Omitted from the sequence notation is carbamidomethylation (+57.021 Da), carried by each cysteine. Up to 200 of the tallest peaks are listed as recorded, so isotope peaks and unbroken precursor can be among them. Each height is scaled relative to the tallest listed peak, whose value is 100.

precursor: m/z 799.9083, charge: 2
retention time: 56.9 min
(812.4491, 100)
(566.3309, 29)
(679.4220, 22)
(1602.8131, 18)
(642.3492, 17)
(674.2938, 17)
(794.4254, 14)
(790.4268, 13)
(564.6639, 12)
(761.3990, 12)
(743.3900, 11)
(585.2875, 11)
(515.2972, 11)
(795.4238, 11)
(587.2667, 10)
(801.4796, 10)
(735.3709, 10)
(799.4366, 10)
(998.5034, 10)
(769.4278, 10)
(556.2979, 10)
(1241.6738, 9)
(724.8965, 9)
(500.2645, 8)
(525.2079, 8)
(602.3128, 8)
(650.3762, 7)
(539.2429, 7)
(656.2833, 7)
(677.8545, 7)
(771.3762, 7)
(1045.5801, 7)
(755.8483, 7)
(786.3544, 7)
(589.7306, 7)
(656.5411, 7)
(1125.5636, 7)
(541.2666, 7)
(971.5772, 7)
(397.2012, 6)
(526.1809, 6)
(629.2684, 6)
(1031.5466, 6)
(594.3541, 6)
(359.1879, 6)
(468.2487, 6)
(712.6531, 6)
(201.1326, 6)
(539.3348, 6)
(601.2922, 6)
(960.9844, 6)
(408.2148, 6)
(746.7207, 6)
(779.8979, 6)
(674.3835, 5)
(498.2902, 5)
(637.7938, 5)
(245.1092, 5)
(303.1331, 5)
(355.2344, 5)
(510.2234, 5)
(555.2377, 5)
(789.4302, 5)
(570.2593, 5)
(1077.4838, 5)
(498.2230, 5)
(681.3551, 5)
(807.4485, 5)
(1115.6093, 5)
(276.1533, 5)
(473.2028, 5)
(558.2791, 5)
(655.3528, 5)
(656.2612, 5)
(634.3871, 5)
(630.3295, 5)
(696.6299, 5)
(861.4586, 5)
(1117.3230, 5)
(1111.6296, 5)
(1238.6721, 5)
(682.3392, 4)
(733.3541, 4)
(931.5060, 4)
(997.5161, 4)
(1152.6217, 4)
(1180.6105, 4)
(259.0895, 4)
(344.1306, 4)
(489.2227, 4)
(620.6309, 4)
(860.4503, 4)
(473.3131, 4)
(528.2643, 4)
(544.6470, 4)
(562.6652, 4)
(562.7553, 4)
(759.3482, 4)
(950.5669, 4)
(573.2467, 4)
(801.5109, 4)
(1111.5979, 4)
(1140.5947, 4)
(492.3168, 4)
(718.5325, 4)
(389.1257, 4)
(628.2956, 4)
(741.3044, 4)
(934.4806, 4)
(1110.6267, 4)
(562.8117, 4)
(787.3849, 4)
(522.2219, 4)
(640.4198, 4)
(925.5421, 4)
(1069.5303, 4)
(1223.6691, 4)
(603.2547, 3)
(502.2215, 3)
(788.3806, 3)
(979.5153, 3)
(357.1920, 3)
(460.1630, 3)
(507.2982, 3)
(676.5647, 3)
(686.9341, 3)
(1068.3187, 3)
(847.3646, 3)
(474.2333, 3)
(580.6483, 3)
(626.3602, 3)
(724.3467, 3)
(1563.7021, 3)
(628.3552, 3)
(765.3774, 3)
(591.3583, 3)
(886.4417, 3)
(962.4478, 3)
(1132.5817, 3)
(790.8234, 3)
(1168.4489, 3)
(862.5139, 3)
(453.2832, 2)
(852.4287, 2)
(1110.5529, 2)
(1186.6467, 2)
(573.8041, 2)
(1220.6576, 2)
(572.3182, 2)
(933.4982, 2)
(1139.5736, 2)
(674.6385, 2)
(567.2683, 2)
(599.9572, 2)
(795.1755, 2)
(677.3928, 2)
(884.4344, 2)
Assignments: 355.2344 int LLQ, 489.2227 y4, 498.2230 b5-H2O, 566.3309 int PLLQN, 585.2875 y5-NH3, 602.3128 y5, 603.2547 b6, 656.2833 b7-H2O, 674.2938 b7, 787.3849 b8, 794.4254 y7-H2O, 795.4238 y7-H2O M+1, 812.4491 y7, 884.4344 b9, 925.5421 y8, 979.5153 b10-H2O, 997.5161 b10, 1180.6105 y11-H2O, 1220.6576 b12-H2O, 1238.6721 b12
Proposed peptide: ATLDDSALPLLQNLD
Match probability: 70%
Precursor neutral mass: 1597.802 Da

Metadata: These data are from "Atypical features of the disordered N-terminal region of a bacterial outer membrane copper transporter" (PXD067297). The sample was sourced from Caulobacter vibrioides NA1000. Sample conditions: strain: NA1000; medium: PYE. Cleaved with trypsin. Spectra were acquired on timsTOF Pro.